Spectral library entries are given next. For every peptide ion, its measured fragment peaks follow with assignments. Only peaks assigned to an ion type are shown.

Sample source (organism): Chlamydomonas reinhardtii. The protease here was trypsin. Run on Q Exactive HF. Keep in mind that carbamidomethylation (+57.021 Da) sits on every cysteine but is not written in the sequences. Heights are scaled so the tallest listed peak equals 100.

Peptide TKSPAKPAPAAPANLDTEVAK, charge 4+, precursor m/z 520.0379
-----
129.102=34 y1-18
130.086=3 y1-17
147.113=9 y1
159.112=2 y3^2
212.140=4 b2-18
218.150=8 y2
230.150=14 b2
240.134=9 internal-APA
283.140=12 internal-PAN
299.171=5 b3-18
328.114=6 internal-DTE-18
346.126=6 internal-DTE
408.225=8 internal-PAPAA
446.256=7 y4
475.275=19 b10^2
505.276=9 internal-PAPAAP
547.306=49 y5
559.320=15 b12^2
662.334=100 y6
775.420=29 y7
889.459=40 y8
1020.577=47 b11
-----
Confidence in the match: 99%

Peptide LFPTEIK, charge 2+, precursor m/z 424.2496
-----
102.055=6 Imm-E
120.081=78 Imm-F
129.102=19 y1-18
233.165=91 a2
260.197=50 y2
261.161=6 b2
310.140=48 internal-PTE-18
328.149=100 internal-PTE
344.180=5 internal-TEI
371.231=32 y3-18
389.240=21 y3
441.232=41 internal-PTEI
490.287=84 y4
587.346=55 y5
734.404=50 y6
-----
Confidence in the match: 98%

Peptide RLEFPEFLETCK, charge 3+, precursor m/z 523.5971
-----
120.081=13 Imm-F
130.086=3 y1-17
147.112=4 y1
307.146=6 y2
399.235=16 b3
408.189=18 y3
518.306=16 a4
537.232=13 y4
546.305=75 b4
633.295=16 y5-17
650.312=22 y5
744.401=29 a6
772.403=100 b6
797.385=23 y6
-----
Confidence in the match: 99%